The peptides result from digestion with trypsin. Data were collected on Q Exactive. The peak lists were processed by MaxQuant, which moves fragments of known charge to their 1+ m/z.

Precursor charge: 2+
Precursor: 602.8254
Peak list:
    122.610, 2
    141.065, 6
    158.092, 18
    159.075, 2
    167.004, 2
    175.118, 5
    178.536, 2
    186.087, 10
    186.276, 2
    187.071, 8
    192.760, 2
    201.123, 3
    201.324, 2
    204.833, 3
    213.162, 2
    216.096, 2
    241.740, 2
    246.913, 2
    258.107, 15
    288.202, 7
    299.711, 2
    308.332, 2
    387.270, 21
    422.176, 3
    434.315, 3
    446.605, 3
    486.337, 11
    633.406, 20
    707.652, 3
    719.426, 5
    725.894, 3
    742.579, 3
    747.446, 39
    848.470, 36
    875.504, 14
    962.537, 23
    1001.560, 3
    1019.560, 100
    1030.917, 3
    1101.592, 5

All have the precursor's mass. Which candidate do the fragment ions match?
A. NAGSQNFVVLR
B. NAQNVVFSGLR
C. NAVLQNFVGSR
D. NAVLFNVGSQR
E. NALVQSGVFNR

NAGSQNFVVLR, choice A.

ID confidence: 99%
Peak identities:
- 158.092: a2
- 175.118: y1
- 186.087: b2
- 216.096: int. SQ
- 288.202: y2
- 387.270: y3
- 486.337: y4
- 633.406: y5
- 747.446: y6
- 875.504: y7
- 962.537: y8
- 1019.560: y9